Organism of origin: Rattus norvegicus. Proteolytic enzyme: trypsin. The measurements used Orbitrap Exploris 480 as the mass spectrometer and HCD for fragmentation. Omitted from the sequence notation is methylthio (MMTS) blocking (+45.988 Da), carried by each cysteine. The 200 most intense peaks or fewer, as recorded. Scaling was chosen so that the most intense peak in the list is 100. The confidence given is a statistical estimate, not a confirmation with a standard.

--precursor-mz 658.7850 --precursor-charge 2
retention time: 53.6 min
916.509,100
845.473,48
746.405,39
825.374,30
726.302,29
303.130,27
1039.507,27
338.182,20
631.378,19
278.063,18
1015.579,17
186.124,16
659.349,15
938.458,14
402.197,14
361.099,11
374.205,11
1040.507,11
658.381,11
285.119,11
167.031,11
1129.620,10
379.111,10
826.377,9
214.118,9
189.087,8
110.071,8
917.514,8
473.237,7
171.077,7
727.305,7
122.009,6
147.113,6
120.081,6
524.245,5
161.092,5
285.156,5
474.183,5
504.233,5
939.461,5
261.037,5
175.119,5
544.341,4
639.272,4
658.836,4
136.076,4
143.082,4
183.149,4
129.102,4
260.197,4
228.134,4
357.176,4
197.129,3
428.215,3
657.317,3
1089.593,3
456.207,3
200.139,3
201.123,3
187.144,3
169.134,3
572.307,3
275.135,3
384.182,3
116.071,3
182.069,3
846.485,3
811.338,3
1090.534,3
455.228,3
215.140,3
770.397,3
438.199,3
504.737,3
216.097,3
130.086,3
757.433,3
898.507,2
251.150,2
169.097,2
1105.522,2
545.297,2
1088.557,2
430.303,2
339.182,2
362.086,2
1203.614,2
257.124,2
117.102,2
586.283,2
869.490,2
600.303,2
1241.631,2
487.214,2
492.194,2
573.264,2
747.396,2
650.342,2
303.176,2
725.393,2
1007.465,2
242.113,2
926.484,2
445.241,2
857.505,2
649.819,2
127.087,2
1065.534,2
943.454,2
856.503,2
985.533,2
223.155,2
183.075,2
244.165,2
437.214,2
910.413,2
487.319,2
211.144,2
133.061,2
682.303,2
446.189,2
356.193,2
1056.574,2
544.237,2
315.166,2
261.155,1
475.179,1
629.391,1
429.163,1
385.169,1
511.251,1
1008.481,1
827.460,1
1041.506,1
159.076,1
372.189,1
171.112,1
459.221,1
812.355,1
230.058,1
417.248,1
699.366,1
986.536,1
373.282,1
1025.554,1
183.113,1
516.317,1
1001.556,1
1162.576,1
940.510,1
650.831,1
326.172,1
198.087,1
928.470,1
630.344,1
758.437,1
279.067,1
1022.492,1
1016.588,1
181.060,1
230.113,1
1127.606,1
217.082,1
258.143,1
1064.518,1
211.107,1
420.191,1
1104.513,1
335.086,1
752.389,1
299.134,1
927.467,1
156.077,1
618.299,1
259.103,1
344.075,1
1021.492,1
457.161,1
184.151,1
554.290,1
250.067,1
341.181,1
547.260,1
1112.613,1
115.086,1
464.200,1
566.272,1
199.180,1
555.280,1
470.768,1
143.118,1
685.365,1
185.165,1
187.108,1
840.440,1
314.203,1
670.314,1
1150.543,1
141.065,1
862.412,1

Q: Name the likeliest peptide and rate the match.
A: CQTLVSDADYR (very strong)

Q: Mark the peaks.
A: 175.119 y1, 338.182 y2, 524.245 y4, 639.272 y5, 726.302 y6, 825.374 y7, 938.458 y8, 1039.507 y9, 278.063 b2, 379.111 b3, 492.194 b4, 1021.492 y9-H2O, 511.251 y9-H2O++, 1150.543 y10-NH3, 261.037 b2-NH3, 361.099 b3-H2O, 362.086 b3-NH3, 474.183 b4-H2O, 122.009 a1, 250.067 a2, 464.200 a4, 136.076 imm. Y, 279.067 b2 isotope, 727.305 y6 isotope, 826.377 y7 isotope, 939.461 y8 isotope, 1022.492 y9-H2O isotope, 1040.507 y9 isotope, 1041.506 y9 2nd isotope

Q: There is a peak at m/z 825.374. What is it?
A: For m/z 825.374, the assignment is y7: the last 7 residues (VSDADYR), charge 1+.

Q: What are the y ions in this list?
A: y1, y2, y4, y5, y6, y7, y8 and y9.